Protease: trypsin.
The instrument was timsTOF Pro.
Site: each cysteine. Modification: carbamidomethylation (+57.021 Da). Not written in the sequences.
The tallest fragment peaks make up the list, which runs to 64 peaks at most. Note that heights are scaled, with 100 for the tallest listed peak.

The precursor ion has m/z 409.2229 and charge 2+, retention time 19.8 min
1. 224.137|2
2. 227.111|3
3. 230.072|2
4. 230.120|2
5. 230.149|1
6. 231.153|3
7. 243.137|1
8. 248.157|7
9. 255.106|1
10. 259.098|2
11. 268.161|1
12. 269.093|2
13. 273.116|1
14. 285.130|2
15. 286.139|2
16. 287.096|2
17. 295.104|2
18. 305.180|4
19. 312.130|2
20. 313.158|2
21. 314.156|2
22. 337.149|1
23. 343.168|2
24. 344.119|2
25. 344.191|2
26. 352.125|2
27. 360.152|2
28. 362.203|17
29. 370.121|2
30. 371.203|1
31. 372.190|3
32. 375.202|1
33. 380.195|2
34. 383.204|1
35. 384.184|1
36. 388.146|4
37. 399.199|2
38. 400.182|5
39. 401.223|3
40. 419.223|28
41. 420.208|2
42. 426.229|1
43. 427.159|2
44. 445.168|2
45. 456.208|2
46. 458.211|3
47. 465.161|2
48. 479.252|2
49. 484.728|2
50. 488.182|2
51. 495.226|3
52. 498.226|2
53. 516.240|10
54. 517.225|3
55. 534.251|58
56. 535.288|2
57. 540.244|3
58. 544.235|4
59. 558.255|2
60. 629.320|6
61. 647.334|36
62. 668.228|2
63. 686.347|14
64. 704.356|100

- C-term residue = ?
  It is lysine (K).

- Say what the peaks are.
  704.36 (y8) | 534.25 (y6) | 647.33 (y7) | 419.22 (y5) | 362.20 (y4) | 686.35 (y8-H2O) | 516.24 (y6-H2O) | 248.16 (y2) | 629.32 (y7-H2O) | 305.18 (y3) | 517.23 (y6-NH3) | 344.19 (y4-H2O) | 286.14 (int(GLD)) | 287.10 (int(DGGG)) | 230.15 (y2-H2O) | 273.12 (int(GGGT))

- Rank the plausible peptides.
  LGLDGGGTK
Match confidence: 99%
Other contenders: nothing close

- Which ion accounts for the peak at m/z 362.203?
  For m/z 362.203, the assignment is y4: the last 4 residues (GGTK), charge 1+.

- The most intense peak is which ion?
  m/z 704.356 = y8; the last 8 residues (GLDGGGTK), charge 1+.

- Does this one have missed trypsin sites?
  Missed sites: 0.